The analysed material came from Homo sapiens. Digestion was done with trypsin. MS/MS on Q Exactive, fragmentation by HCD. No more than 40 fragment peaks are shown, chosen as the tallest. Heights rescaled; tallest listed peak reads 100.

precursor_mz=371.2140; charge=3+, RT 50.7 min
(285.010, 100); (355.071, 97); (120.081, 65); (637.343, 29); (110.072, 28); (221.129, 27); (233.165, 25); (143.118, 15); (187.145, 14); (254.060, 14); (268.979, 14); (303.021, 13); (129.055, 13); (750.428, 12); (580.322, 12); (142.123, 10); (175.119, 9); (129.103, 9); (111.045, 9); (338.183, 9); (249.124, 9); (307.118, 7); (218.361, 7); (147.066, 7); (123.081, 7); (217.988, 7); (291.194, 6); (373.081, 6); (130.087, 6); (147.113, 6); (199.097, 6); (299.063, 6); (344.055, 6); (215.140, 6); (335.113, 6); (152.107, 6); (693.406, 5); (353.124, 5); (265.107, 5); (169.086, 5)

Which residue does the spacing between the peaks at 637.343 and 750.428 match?
The gap comes to 113.085. The residue that fits is leucine or isoleucine (L/I), residue mass 113.084.

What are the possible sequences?
LTFLGK[+114.0429]YR [very high]

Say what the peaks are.
120.081: imm F
175.119: y1
187.145: a2
215.140: b2
338.183: y2
580.322: y3
637.343: y4
750.428: y5

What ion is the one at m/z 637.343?
The identity of the m/z 637.343 peak is y4: the last 4 residues (GKYR), charge 1+.

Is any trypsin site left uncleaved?
No missed sites.

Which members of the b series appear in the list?
b2.

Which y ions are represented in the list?
y1, y2, y3, y4 and y5.